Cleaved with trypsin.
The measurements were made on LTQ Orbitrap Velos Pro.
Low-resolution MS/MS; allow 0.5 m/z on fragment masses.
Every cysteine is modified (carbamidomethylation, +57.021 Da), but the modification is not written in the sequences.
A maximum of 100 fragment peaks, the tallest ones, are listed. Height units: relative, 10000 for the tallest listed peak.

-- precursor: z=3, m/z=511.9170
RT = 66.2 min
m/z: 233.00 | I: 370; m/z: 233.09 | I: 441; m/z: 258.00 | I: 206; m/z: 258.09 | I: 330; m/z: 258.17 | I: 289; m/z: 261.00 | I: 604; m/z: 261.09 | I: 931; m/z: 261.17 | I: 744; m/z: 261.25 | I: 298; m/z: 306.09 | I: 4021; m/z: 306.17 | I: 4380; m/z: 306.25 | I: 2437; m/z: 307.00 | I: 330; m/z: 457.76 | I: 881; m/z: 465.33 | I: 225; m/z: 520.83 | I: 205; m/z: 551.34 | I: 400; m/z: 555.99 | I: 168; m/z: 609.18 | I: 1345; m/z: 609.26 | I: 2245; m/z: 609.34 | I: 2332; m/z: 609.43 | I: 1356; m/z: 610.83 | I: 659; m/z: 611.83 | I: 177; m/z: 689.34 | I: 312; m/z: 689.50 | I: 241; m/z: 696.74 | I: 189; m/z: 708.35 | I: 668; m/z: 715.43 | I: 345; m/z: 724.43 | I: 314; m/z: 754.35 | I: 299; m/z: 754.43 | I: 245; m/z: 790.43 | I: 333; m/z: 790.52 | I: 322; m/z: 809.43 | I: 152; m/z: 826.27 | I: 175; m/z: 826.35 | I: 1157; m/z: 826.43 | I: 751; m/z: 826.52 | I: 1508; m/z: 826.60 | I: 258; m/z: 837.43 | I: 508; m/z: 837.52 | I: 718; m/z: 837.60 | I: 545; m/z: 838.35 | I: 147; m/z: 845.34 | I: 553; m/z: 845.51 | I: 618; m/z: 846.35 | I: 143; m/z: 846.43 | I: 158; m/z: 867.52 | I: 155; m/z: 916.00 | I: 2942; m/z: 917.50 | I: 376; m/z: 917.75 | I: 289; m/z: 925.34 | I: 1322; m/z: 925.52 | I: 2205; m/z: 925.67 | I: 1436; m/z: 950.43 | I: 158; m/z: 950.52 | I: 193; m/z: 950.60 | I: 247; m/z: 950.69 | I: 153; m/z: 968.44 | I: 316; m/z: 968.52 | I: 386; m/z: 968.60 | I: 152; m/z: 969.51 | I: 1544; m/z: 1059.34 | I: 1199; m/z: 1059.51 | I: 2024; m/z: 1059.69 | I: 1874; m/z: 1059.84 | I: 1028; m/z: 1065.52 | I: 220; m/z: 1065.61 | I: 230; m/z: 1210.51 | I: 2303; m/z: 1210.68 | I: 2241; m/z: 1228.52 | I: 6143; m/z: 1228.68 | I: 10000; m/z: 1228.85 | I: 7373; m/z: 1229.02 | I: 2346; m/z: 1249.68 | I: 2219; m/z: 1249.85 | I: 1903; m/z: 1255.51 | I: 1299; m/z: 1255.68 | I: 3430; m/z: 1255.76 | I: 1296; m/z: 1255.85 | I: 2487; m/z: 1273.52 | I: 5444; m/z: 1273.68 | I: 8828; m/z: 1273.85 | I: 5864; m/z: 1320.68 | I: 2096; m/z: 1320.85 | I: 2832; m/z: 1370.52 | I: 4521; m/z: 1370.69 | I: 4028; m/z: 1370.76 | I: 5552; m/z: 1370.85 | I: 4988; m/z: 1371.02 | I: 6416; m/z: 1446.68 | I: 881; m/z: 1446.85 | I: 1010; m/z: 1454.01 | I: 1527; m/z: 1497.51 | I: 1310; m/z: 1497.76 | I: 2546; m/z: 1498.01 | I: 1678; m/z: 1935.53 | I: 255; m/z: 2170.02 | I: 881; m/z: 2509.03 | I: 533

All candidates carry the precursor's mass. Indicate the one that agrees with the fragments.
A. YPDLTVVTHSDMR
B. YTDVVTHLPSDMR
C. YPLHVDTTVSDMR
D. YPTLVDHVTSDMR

Answer: D (YPTLVDHVTSDMR). Count the b and y ions that match: 7 for A, 4 for B, 10 for C and 12 for D.

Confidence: high, 95%
Matched peaks:
a2	233.09
b2	261.09
y2	306.17
y12³⁺	457.76
y5	609.34
b6	689.34
y6	708.35
b7	826.52
y7	845.51
y7 13C	846.35
b8	925.52
y9	1059.51
b11-H2O	1210.51
b11	1228.68
y11-H2O	1255.76
y11	1273.68
y12	1371.02